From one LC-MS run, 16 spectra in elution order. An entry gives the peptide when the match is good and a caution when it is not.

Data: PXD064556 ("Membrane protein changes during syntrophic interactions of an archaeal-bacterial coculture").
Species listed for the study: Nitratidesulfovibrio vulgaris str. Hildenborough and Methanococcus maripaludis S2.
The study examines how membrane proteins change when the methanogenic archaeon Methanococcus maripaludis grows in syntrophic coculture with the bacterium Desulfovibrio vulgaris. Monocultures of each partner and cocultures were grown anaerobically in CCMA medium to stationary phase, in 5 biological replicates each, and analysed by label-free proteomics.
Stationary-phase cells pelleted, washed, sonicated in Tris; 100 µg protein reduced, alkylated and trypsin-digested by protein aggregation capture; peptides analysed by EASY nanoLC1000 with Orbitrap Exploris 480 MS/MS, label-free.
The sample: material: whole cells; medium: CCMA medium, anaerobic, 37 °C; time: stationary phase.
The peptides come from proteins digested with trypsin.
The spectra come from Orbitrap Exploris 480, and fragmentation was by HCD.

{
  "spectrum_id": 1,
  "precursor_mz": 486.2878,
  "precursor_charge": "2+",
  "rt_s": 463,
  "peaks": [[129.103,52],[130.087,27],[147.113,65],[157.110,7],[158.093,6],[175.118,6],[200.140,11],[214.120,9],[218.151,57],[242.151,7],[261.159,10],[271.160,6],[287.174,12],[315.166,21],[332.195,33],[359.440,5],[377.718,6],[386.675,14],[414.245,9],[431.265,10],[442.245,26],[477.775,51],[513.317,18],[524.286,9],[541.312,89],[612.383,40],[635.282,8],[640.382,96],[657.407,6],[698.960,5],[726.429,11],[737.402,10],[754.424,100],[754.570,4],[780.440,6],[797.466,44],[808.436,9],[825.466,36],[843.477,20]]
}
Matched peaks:
  147.113 y1 +K
  218.151 y2 +A
  332.195 y3 +N
  431.265 y4 +V
  442.245 b4
  541.312 b5 +V
  271.160 b5++
  640.382 b6 +V
  754.424 b7 +N
  377.718 b7++
  825.466 b8 +A
  129.103 y1-H2O
  130.087 y1-NH3
  200.140 y2-H2O
  315.166 y3-NH3
  524.286 b5-NH3
  737.402 b7-NH3
  808.436 b8-NH3
  414.245 a4
  513.317 a5
  612.383 a6
  726.429 a7
  797.466 a8
  477.775 prec-NH3++
  214.120 int(VN)
Leading candidate: RGEVVVNAK
Posterior probability: 0.99
Chemical formula: C41H74N14O13
Monoisotopic mass: 970.5560 Da
Protein's organism: Methanococcus maripaludis

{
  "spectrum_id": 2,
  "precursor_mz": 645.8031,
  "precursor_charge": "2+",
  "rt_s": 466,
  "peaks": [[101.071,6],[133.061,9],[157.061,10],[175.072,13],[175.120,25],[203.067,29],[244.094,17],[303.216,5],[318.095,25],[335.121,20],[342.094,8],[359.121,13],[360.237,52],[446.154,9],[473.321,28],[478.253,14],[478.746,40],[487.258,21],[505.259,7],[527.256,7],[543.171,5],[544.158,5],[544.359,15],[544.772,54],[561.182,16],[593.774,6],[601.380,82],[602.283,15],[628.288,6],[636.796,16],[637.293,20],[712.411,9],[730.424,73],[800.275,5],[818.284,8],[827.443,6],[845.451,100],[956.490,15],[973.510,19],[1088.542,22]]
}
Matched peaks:
  175.120 y1 +R
  303.216 y2 +K
  360.237 y3 +G
  473.321 y4 +I
  544.359 y5 +A
  601.380 y6 +G
  730.424 y7 +E
  845.451 y8 +D
  973.510 y9 +Q
  487.258 y9++
  1088.542 y10 +D
  544.772 y10++
  602.283 y11++ +D
  203.067 b2 +SD
  318.095 b3 +D
  446.154 b4 +Q
  561.182 b5 +D
  818.284 b8 +EGA
  712.411 y7-H2O
  827.443 y8-H2O
  956.490 y9-NH3
  478.253 y9-H2O++
  478.746 y9-NH3++
  593.774 y11-NH3++
  543.171 b5-H2O
  544.158 b5-NH3
  800.275 b8-H2O
  175.072 a2
  636.796 prec-H2O++
  637.293 prec-NH3++
  244.094 int(DQ)
  359.121 int(DDQ)
  101.071 imm. Q
Leading candidate: SDDQDEGAIGKR
Posterior probability: 0.99
Chemical formula: C50H83N17O23
Monoisotopic mass: 1289.5848 Da
Protein's organism: Nitratidesulfovibrio vulgaris

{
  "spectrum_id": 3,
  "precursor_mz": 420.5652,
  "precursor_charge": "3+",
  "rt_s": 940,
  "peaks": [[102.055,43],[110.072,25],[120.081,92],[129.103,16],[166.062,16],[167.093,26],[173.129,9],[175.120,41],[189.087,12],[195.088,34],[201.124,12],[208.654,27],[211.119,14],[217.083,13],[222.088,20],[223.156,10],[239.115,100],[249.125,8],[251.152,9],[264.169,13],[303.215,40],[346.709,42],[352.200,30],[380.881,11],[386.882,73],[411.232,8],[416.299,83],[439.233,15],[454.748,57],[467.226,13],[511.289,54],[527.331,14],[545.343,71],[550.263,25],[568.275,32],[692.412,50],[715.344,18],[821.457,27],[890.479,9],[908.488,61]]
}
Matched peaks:
  175.120 y1 +R
  303.215 y2 +K
  416.299 y3 +L
  208.654 y3++
  545.343 y4 +E
  692.412 y5 +F
  346.709 y5++
  821.457 y6 +E
  411.232 y6++
  908.488 y7 +S
  454.748 y7++
  511.289 y8++ +I
  386.882 y9+++ +H
  239.115 b2 +TH
  352.200 b3 +I
  439.233 b4 +S
  568.275 b5 +E
  715.344 b6 +F
  527.331 y4-H2O
  264.169 y4-H2O++
  890.479 y7-H2O
  550.263 b5-H2O
  211.119 a2
  173.129 int(IS-CO)
  189.087 int(SE-CO)
  201.124 int(IS)
  217.083 int(SE)
  223.156 int(HI-CO)
  251.152 int(HI)
  467.226 int(HISE)
  102.055 imm. E
  110.072 imm. H
  120.081 imm. F
Leading candidate: THISEFELKR
Posterior probability: 0.99
Chemical formula: C56H90N16O17
Monoisotopic mass: 1258.6670 Da
Protein's organism: Nitratidesulfovibrio vulgaris

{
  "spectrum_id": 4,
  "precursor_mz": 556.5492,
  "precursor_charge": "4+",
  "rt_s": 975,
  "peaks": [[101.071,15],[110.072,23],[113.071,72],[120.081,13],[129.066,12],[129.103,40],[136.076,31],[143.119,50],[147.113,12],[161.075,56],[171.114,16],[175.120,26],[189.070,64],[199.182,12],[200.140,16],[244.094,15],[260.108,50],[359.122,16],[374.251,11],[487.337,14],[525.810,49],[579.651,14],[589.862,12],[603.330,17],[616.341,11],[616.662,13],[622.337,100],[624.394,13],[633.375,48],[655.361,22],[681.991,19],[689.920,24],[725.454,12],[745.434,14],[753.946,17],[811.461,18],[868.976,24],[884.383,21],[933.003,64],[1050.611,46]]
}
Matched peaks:
  175.120 y1 +R
  374.251 y3 +AK
  487.337 y4 +L
  624.394 y5 +H
  1050.611 y9
  525.810 y9++
  589.862 y10++ +K
  633.375 y11++ +S
  689.920 y12++ +I
  753.946 y13++ +Q
  811.461 y14++ +D
  868.976 y15++ +D
  579.651 y15+++
  603.330 y16+++ +A
  933.003 y17++ +G
  622.337 y17+++
  655.361 y18+++ +V
  189.070 b2 +GM
  260.108 b3 +A
  745.434 y13-NH3++
  161.075 a2
  129.066 int(GA)
  143.119 int(AV-CO)
  171.114 int(AV)
  200.140 int(AK)
  244.094 int(DQ)
  359.122 int(DDQ)
  101.071 imm. Q
  110.072 imm. H
Leading candidate: GMAVGADDQISKPEVTHLAKR
Posterior probability: 0.99
Chemical formula: C94H159N29O31S
Monoisotopic mass: 2222.1478 Da
Protein's organism: Nitratidesulfovibrio vulgaris

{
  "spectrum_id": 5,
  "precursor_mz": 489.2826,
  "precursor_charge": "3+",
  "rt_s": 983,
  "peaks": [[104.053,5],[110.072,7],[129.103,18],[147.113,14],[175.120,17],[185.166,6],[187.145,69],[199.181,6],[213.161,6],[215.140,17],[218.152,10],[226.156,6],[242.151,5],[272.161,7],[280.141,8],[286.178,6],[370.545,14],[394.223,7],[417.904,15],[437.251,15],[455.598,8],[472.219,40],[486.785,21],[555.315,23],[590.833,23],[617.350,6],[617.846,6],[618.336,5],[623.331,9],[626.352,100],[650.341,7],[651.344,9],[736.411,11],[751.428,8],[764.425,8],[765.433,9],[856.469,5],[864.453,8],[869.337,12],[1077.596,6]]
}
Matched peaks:
  175.120 y1 +R
  437.251 y8++
  486.785 y9++ +V
  555.315 y10++ +H
  590.833 y11++ +A
  394.223 y11+++
  626.352 y12++ +A
  417.904 y12+++
  455.598 y13+++ +I
  215.140 b2 +TI
  286.178 b3 +A
  856.469 y8-NH3
  617.350 y12-H2O++
  187.145 a2
  185.166 int(VL-CO)
  213.161 int(VL)
  280.141 int(AAH)
  110.072 imm. H
Leading candidate: TIAAHVLSGGRIDR
Posterior probability: 0.90
Chemical formula: C62H108N22O19
Monoisotopic mass: 1464.8161 Da
Protein's organism: Nitratidesulfovibrio vulgaris

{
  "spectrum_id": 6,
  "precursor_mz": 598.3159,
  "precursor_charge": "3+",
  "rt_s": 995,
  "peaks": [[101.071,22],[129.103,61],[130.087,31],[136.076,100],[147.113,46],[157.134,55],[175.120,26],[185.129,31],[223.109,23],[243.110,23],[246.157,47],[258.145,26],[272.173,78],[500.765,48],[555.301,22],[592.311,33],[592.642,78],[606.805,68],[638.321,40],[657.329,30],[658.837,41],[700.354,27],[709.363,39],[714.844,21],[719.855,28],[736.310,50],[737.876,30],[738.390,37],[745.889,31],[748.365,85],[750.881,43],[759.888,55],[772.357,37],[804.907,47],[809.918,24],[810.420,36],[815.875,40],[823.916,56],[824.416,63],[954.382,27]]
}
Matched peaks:
  147.113 y1 +K
  555.301 y14+++
  658.837 b11++
  709.363 b12++ +T
  759.888 b13++ +T
  823.916 b14++ +Q
  129.103 y1-H2O
  130.087 y1-NH3
  258.145 y2-NH3
  745.889 y13-NH3++
  750.881 b13-H2O++
  592.311 prec-H2O+++
  592.642 prec-NH3+++
  101.071 imm. Q
  824.416 b14++ isotope
Leading candidate: ERETALRDTLMTTQK
Posterior probability: 0.90
Chemical formula: C73H129N23O27S
Monoisotopic mass: 1791.9149 Da
Protein's organism: Nitratidesulfovibrio vulgaris

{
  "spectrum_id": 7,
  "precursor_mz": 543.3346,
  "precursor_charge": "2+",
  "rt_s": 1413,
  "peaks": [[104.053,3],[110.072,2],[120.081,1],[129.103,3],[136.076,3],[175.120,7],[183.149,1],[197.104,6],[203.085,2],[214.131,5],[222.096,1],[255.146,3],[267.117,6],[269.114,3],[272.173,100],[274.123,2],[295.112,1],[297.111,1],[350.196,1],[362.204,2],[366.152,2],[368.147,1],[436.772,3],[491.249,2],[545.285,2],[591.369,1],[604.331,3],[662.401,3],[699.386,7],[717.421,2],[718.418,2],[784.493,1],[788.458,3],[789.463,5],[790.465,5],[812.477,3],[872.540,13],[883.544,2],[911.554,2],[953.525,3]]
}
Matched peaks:
  175.120 y1 +R
  591.369 y5
  662.401 y6 +A
  872.540 y8 +PL
  436.772 y8++
  214.131 b2 +GR
  699.386 b7
  350.196 b7++
  812.477 b8 +I
  911.554 b9 +V
  197.104 b2-NH3
  120.081 imm. F
Leading candidate: GRPLAGFIVR
Posterior probability: 0.99
Chemical formula: C50H84N16O11
Monoisotopic mass: 1084.6505 Da
Protein's organism: Nitratidesulfovibrio vulgaris
Probably mixed in: MYAIIETGGK [z=2] - b2 295.112, y4 362.204, b3 366.152, y5 491.249, y6 604.331, y7 717.421, y8 788.458

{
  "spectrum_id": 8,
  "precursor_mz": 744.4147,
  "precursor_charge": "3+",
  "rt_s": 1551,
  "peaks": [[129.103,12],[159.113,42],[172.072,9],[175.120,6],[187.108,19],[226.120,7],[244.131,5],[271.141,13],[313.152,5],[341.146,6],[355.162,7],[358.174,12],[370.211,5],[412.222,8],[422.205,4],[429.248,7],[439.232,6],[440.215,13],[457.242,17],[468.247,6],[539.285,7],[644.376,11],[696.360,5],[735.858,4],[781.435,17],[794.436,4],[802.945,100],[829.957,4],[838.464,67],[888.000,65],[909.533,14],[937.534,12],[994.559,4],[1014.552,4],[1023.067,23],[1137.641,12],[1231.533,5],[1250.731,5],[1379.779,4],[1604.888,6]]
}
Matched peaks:
  175.120 y1 +R
  644.376 y6
  781.435 y7 +H
  909.533 y8 +K
  1137.641 y10 +ID
  1250.731 y11 +I
  1379.779 y12 +E
  1604.888 y14 +PQ
  802.945 y14++
  838.464 y15++ +A
  888.000 y16++ +V
  937.534 y17++ +V
  994.559 y18++ +N
  1023.067 y19++ +G
  187.108 b2 +SV
  244.131 b3 +G
  358.174 b4 +N
  457.242 b5 +V
  794.436 b15++
  829.957 y15-NH3++
  1014.552 y19-NH3++
  226.120 b3-H2O
  341.146 b4-NH3
  439.232 b5-H2O
  440.215 b5-NH3
  539.285 b6-NH3
  159.113 a2
  429.248 a5
  172.072 int(GN)
  271.141 int(VGN)
  355.162 int(PQE)
  370.211 int(VGNV)
  468.247 int(PQEI)
  696.360 int(PQEIID)
Leading candidate: SVGNVVAPQEIIDKHGAEVLR
Posterior probability: 0.99
Chemical formula: C97H163N29O31
Monoisotopic mass: 2230.2070 Da
Protein's organism: Nitratidesulfovibrio vulgaris

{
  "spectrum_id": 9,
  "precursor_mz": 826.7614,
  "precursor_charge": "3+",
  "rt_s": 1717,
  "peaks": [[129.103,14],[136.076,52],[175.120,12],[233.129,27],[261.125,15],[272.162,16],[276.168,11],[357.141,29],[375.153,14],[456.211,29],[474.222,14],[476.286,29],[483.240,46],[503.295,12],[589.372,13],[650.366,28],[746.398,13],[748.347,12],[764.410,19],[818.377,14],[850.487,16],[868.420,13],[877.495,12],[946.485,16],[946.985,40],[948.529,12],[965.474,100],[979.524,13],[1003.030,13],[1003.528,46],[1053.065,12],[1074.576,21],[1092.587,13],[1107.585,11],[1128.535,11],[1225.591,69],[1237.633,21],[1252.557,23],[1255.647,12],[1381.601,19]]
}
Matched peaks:
  175.120 y1 +R
  503.295 y4 +LQS
  650.366 y5 +F
  850.487 y7 +TV
  979.524 y8 +E
  1107.585 y9 +Q
  946.485 y17++
  1003.030 y18++ +I
  375.153 b4
  474.222 b5 +V
  357.141 b4-H2O
  456.211 b5-H2O
  272.162 int(ATV)
Leading candidate: SDATVIGEGKGQVEQETVFLQSR
Posterior probability: 0.90
Chemical formula: C105H172N30O39
Monoisotopic mass: 2477.2398 Da
Protein's organism: Nitratidesulfovibrio vulgaris
Probably mixed in: GHVVNLGSIAGSYPYPGGNTYGATK [z=3] - b8 764.410, y9 868.420, b9 877.495, b10 948.529, y10 965.474, b12 1092.587, y11 1128.535, y12 1225.591, b13 1255.647

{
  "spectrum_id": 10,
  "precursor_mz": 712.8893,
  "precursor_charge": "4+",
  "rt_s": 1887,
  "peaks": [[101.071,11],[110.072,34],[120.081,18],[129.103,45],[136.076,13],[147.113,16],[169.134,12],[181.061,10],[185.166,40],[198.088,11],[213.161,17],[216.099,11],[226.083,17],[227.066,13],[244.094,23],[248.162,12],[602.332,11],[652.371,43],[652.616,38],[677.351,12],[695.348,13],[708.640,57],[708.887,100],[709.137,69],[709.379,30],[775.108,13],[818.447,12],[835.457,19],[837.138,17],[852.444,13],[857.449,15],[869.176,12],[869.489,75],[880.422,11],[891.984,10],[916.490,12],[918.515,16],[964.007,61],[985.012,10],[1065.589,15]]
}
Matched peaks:
  147.113 y1 +K
  248.162 y2 +T
  918.515 y8
  1065.589 y9 +F
  244.094 b2 +QD
  129.103 y1-H2O
  226.083 b2-H2O
  227.066 b2-NH3
  101.071 a1
  216.099 a2
  110.072 imm. H
  120.081 imm. F
Leading candidate: QDPSVIKLHKDSINAHFDILSELTK
Posterior probability: 0.60

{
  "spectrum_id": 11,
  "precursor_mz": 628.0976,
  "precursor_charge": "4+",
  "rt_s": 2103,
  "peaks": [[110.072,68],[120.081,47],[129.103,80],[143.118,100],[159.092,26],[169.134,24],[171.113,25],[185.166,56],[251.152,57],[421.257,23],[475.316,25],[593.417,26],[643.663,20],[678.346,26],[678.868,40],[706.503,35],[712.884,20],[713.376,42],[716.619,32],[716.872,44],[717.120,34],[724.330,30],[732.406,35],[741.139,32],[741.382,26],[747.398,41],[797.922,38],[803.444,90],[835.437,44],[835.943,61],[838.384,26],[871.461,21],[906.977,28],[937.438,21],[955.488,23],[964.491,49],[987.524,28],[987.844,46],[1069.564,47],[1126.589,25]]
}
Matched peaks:
  678.346 y6
  724.330 y13++
  838.384 y15++ +DI
  747.398 y20+++
  593.417 b5
  706.503 b6 +L
  475.316 b8++ +KD
  110.072 imm. H
Leading candidate: LRPLILKDIADDISMHESTVSR
Posterior probability: 0.90
Chemical formula: C108H185N31O35S
Monoisotopic mass: 2508.3370 Da
Protein's organism: Nitratidesulfovibrio vulgaris

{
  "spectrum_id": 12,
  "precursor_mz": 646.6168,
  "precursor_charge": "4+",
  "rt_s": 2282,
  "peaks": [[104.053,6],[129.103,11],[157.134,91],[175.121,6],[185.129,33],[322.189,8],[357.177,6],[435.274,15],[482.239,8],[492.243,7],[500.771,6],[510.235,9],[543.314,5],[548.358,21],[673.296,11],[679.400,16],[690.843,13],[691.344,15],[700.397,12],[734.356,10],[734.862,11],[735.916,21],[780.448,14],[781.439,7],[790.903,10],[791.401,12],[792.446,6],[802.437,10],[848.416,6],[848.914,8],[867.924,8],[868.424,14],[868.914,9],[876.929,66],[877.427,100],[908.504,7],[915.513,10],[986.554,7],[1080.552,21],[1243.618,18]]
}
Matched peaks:
  802.437 y7
  915.513 y8 +I
  986.554 y9 +A
  700.397 y13++
  735.916 y14++ +A
  792.446 y15++ +I
  500.771 b9++
  129.103 y1-H2O
  104.053 imm. M
Leading candidate: KGDKIVNMNIAAVDKAIDALQEVK
Posterior probability: 0.90
Chemical formula: C112H195N31O36S
Monoisotopic mass: 2582.4102 Da
Protein's organism: Nitratidesulfovibrio vulgaris
Probably mixed in: ALGDLSHYGDQTMLLFR [z=3] - y1 175.121, b2 185.129, y2 322.189, b4 357.177, y3 435.274, y4 548.358, y5 679.400, y6 780.448, y7 908.504, y9 1080.552, y10 1243.618

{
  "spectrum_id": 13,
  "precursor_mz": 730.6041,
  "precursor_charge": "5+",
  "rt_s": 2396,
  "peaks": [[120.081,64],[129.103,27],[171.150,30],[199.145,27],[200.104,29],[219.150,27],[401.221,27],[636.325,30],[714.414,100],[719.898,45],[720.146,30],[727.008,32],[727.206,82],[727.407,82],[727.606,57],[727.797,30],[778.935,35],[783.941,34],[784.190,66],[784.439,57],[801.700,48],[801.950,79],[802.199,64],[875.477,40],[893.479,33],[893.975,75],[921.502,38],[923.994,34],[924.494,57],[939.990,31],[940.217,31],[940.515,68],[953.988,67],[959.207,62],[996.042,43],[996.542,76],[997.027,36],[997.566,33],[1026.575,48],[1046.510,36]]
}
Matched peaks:
  714.414 y13++
  778.935 y14++ +E
  921.502 y17++ +GEV
  1026.575 y19++ +PL
  200.104 b2 +QA
  924.494 b19-NH3++
  120.081 imm. F
Leading candidate: QAFVAGSIGPTGHFVKPLGEVEPAALVAAFREQVR
Posterior probability: 0.60

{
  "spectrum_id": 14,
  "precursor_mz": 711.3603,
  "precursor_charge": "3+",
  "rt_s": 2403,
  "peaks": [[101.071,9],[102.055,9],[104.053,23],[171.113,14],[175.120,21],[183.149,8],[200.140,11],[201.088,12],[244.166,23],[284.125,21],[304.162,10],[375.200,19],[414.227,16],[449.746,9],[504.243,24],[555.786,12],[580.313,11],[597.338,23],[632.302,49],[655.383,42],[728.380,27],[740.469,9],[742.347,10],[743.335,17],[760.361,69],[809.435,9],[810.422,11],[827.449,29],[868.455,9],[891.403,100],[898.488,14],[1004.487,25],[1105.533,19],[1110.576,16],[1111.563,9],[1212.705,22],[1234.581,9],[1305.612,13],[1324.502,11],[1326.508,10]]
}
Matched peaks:
  175.120 y1 +R
  304.162 y2 +E
  375.200 y3 +A
  504.243 y4 +E
  632.302 y5 +Q
  760.361 y6 +Q
  891.403 y7 +M
  1004.487 y8 +L
  1105.533 y9 +T
  1234.581 y10 +E
  1305.612 y11 +A
  597.338 b5
  728.380 b6 +M
  827.449 b7 +V
  898.488 b8 +A
  742.347 y6-H2O
  743.335 y6-NH3
  580.313 b5-NH3
  809.435 b7-H2O
  810.422 b7-NH3
  101.071 a1
  200.140 a2
  171.113 int(VA)
  201.088 int(AE)
  102.055 imm. E
  104.053 imm. M
Leading candidate: QVLQQMVAETLMQQEAER
Posterior probability: 0.99
Chemical formula: C88H150N26O31S2
Monoisotopic mass: 2131.0402 Da
Protein's organism: Nitratidesulfovibrio vulgaris

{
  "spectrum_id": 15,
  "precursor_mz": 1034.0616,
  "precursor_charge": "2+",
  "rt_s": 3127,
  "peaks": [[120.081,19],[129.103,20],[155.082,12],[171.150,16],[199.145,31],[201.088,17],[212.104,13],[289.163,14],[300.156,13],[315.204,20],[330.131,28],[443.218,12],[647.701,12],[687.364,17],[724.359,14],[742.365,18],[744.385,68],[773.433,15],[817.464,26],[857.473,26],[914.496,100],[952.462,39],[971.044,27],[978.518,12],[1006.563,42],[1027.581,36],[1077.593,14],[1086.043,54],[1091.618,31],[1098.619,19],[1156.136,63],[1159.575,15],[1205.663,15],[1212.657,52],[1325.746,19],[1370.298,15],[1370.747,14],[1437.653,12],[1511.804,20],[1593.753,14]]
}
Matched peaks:
  289.163 y3 +GGR
  687.364 y7
  744.385 y8 +G
  857.473 y9 +I
  914.496 y10 +G
  1027.581 y11 +L
  1098.619 y12 +A
  1212.657 y13 +N
  1325.746 y14 +I
  1511.804 y16 +DA
  201.088 b2 +EA
  330.131 b3 +E
  443.218 b4 +L
  742.365 b7 +LDA
  724.359 b7-H2O
  952.462 b9-NH3
  155.082 int(GP)
  300.156 int(LDA)
Leading candidate: EAELLDAINALGIGPMGLGGR
Posterior probability: 0.99
Chemical formula: C89H151N25O29S
Monoisotopic mass: 2066.0830 Da
Protein's organism: Nitratidesulfovibrio vulgaris

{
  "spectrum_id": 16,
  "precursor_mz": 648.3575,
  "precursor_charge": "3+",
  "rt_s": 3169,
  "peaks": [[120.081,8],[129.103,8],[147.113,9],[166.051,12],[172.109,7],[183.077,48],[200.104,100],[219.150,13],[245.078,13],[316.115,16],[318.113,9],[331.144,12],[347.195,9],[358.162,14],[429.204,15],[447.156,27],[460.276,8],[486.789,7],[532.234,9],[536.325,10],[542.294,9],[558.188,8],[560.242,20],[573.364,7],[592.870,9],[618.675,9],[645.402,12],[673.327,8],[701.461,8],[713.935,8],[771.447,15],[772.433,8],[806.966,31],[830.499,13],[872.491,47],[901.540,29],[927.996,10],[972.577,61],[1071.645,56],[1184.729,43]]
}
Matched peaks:
  147.113 y1 +K
  347.195 y3 +AE
  460.276 y4 +L
  573.364 y5 +L
  701.461 y6 +K
  830.499 y7 +E
  901.540 y8 +A
  972.577 y9 +A
  486.789 y9++
  1071.645 y10 +V
  536.325 y10++
  1184.729 y11 +I
  592.870 y11++
  713.935 y13++ +EI
  771.447 y14++ +D
  806.966 y15++ +A
  872.491 y16++ +M
  200.104 b2 +AQ
  331.144 b3 +M
  129.103 y1-H2O
  927.996 y17-NH3++
  183.077 b2-NH3
  172.109 a2
  245.078 int(DE)
  316.115 int(ADE)
  318.113 int(MAD)
  358.162 int(DEI)
  447.156 int(MADE)
Leading candidate: AQMADEIIVAAEKLLAEK
Posterior probability: 0.99
Chemical formula: C85H147N21O28S
Monoisotopic mass: 1942.0445 Da
Protein's organism: Nitratidesulfovibrio vulgaris